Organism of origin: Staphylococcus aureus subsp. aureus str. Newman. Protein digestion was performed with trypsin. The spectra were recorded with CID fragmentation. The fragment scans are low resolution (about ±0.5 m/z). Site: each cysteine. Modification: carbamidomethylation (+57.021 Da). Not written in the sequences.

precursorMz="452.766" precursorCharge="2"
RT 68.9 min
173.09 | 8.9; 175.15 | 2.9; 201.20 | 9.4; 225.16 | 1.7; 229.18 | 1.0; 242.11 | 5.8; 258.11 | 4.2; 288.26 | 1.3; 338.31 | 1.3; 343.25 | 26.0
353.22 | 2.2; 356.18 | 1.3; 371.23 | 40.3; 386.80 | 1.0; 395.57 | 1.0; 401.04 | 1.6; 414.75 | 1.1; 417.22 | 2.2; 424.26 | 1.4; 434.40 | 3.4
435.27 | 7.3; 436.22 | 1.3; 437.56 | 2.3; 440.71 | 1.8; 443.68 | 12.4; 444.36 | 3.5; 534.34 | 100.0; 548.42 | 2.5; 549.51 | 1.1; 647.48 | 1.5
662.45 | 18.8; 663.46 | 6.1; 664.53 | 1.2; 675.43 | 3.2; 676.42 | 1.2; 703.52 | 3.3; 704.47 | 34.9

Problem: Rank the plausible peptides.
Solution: SLGIPYVR [secure]

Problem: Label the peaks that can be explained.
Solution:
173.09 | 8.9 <a2>; 175.15 | 2.9 <y1>; 201.20 | 9.4 <b2>; 225.16 | 1.7 <unassigned>; 229.18 | 1.0 <unassigned>; 242.11 | 5.8 <unassigned>; 258.11 | 4.2 <b3>; 288.26 | 1.3 <unassigned>; 338.31 | 1.3 <unassigned>; 343.25 | 26.0 <a4>
353.22 | 2.2 <b4-H2O>; 356.18 | 1.3 <unassigned>; 371.23 | 40.3 <b4>; 386.80 | 1.0 <unassigned>; 395.57 | 1.0 <unassigned>; 401.04 | 1.6 <unassigned>; 414.75 | 1.1 <unassigned>; 417.22 | 2.2 <unassigned>; 424.26 | 1.4 <unassigned>; 434.40 | 3.4 <unassigned>
435.27 | 7.3 <unassigned>; 436.22 | 1.3 <unassigned>; 437.56 | 2.3 <unassigned>; 440.71 | 1.8 <unassigned>; 443.68 | 12.4 <parent-H2O++>; 444.36 | 3.5 <unassigned>; 534.34 | 100.0 <y4>; 548.42 | 2.5 <unassigned>; 549.51 | 1.1 <unassigned>; 647.48 | 1.5 <unassigned>
662.45 | 18.8 <unassigned>; 663.46 | 6.1 <unassigned>; 664.53 | 1.2 <unassigned>; 675.43 | 3.2 <unassigned>; 676.42 | 1.2 <unassigned>; 703.52 | 3.3 <unassigned>; 704.47 | 34.9 <y6>

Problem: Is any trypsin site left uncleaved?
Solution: None present.

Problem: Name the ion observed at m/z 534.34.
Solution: The signal at m/z 534.34 is annotated y4: the last 4 residues (PYVR), charge 1+.

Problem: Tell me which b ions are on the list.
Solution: b2, b3 and b4.